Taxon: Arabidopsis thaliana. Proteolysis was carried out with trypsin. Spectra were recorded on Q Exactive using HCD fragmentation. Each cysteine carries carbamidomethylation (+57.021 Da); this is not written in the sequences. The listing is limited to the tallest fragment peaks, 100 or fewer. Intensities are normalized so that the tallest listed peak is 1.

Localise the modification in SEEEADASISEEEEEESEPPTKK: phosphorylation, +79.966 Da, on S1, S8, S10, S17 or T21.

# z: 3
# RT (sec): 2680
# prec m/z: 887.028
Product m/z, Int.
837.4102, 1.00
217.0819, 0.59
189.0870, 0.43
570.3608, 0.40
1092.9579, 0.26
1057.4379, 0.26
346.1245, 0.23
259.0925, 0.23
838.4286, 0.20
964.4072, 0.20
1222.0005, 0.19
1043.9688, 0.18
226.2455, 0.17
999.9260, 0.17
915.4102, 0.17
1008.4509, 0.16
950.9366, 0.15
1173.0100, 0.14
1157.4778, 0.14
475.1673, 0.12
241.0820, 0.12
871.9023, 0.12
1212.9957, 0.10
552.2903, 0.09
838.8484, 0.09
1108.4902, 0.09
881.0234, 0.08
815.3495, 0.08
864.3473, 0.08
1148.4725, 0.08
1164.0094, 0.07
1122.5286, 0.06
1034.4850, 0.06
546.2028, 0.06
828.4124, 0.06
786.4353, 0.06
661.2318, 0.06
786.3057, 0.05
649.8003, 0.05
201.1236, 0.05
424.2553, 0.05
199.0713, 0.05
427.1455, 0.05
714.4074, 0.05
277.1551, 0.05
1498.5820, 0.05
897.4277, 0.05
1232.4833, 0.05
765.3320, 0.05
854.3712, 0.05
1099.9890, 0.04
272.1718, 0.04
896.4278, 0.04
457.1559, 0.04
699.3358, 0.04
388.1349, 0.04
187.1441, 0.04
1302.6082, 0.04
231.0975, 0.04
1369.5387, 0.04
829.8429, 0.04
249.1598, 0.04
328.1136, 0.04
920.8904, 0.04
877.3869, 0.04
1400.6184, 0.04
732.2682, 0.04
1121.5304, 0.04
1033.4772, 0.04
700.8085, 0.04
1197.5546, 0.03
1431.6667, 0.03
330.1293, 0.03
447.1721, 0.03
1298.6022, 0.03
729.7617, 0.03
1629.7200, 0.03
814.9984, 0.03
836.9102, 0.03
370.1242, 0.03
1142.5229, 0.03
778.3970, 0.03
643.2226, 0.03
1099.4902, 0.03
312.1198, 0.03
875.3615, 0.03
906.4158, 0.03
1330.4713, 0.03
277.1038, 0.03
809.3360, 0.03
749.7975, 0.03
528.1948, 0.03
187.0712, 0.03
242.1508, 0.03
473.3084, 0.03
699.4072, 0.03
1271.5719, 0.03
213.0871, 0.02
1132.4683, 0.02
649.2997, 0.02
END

y14²⁺ at 864.3473 and y15²⁺ at 920.8904: consistent with S10, not with S8. The fragment evidence, y7 at 786.4353 and y11 at 1302.6082, agrees with S10 but not with S17. When tested against b2 at 217.0819, y18²⁺ at 1057.4379 and y19²⁺ at 1092.9579, the placement at S10 holds and the placement at S1 does not. Position of the modification: S10. Written out: SEEEADASIS[Phospho]EEEEEESEPPTKK.

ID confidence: 0.98
Annotated peaks: 217.0819: b2; 189.0870: a2; 570.3608: y5; 1092.9579: y19²⁺; 1057.4379: y18²⁺; 346.1245: b3; 259.0925: internal EE; 964.4072: y16²⁺; 1222.0005: y21²⁺; 1043.9688: y19-H3PO4²⁺; 999.9260: y17²⁺; 915.4102: y16-H3PO4²⁺; 1008.4509: y18-H3PO4²⁺; 950.9366: y17-H3PO4²⁺; 1173.0100: y21-H3PO4²⁺; 1157.4778: y20²⁺; 475.1673: b4; 241.0820: internal EE-H2O; 871.9023: y15-H3PO4²⁺; 1212.9957: y21-H2O²⁺; 1108.4902: y20-H3PO4²⁺; 881.0234: prec-H2O³⁺; 864.3473: y14²⁺; 1148.4725: y20-H2O²⁺; 546.2028: b5; 786.4353: y7; 661.2318: b6; 201.1236: internal SI; 424.2553: internal PPTK; 199.0713: b2-H2O; 854.3712: prec-H3PO4³⁺; 457.1559: b4-H2O; 388.1349: internal EEE; 1302.6082: y11; 231.0975: internal EE-CO; 328.1136: b3-H2O; 920.8904: y15²⁺; 732.2682: b7; 330.1293: internal EEA; 447.1721: a4; 1629.7200: y14-H3PO4; 814.9984: y21³⁺; 370.1242: internal EEE-H2O; 643.2226: b6-H2O; 312.1198: internal EEA-H2O; 528.1948: b5-H2O; 187.0712: internal AD; 473.3084: y4; 699.4072: y6